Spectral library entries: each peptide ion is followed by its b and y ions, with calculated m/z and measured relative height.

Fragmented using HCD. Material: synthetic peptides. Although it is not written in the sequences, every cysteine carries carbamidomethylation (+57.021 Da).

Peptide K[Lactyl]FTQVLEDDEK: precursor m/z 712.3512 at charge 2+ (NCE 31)
147.113	56	y1
276.155	35	y2
348.192	71	b2
391.182	22	y3
395.229	2	b6++
449.239	64	b3
506.209	37	y4
538.759	1	y9++
577.298	23	b4
635.252	26	y5
639.298	3	b10++
676.366	7	b5
748.336	64	y6
789.451	1	b6
847.404	33	y7
918.493	1	b7
975.463	14	y8
1076.511	100	y9
1223.579	27	y10

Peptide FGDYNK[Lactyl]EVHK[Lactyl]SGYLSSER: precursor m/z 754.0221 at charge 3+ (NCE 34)
175.119	27	y1
205.097	31	b2
296.158	1	y5++
304.162	4	y2
320.124	54	b3
391.194	8	y3
478.226	37	y4
483.187	1	b4
549.775	1	y9++
591.310	24	y5
597.230	5	b5
618.304	38	y10++
667.839	12	y11++
732.360	12	y12++
753.847	7	b12++
754.373	26	y6
797.346	2	b6
811.394	42	y7
832.418	33	y13++
889.439	31	y14++
898.427	100	y8
926.389	2	b7
970.971	24	y15++
1025.457	1	b8
1028.484	17	y16++
1056.995	36	y17++
1098.543	77	y9
1162.516	2	b9
1235.601	70	y10
1334.670	26	y11
1463.713	21	y12
1663.829	3	y13

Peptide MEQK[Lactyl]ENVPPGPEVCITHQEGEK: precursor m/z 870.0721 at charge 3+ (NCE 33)
147.113	62	y1
261.090	74	b2
333.177	69	y3
389.149	57	b3
462.219	76	y4
589.265	70	b4
590.278	74	y5
600.788	44	y10++
718.308	48	b5
727.337	47	y6
742.346	47	y13++
828.385	91	y7
832.351	46	b6
931.419	100	b7
941.469	35	y8
1483.685	45	y13

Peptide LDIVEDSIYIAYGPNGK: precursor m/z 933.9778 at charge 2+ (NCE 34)
147.113	13	y1
204.134	8	y2
229.118	47	b2
318.177	5	y3
342.202	49	b3
415.230	35	y4
441.271	6	b4
472.251	100	y5
570.313	7	b5
635.315	64	y6
706.352	57	y7
772.372	6	b7
819.436	29	y8
982.499	39	y9
1095.583	14	y10
1182.615	9	y11
1297.642	16	y12
1426.685	19	y13
1525.753	13	y14

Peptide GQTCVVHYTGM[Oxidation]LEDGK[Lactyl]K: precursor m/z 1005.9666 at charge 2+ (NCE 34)
147.113	50	y1
186.087	37	b2
287.135	35	b3
347.229	35	y2
404.250	100	y3
519.277	37	y4
648.320	21	y5
965.461	40	y8
1066.509	27	y9
1103.494	17	b10
1229.572	32	y10
1366.631	33	y11
1465.699	16	y12

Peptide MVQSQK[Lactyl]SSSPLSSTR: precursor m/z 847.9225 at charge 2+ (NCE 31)
175.119	33	y1
231.116	37	b2
276.167	12	y2
359.175	35	b3
363.199	15	y3
446.207	13	b4
450.231	21	y4
461.235	2	y9++
518.242	1	b9++
563.315	5	y5
574.265	4	b5
660.367	65	y6
666.827	2	b12++
710.343	1	b13++
732.868	2	y13++
747.400	24	y7
774.381	14	b6
834.432	39	y8
921.464	100	y9
948.445	3	b8
1035.478	1	b9
1121.580	47	y10
1249.638	11	y11
1336.670	47	y12
1464.729	7	y13
1563.797	1	y14

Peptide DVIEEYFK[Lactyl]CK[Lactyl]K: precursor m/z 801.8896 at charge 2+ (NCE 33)
147.113	100	y1
215.103	82	b2
328.187	19	b3
347.229	54	y2
427.726	20	y5++
457.229	19	b4

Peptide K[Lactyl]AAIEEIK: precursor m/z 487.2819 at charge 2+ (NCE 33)
147.113	63	y1
260.197	51	y2
272.160	33	b2
343.198	53	b3
389.239	8	y3
456.282	4	b4
518.282	30	y4
585.324	11	b5
631.366	29	y5
702.403	100	y6
773.440	64	y7

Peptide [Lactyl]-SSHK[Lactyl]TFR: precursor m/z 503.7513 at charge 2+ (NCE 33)
160.060	4	b1
175.119	28	y1
322.187	12	y2
380.709	65	y5++
384.151	19	b3
423.235	47	y3
424.225	30	y6++
584.267	10	b4
623.351	100	y4
685.315	6	b5
760.410	32	y5
832.384	1	b6
847.442	15	y6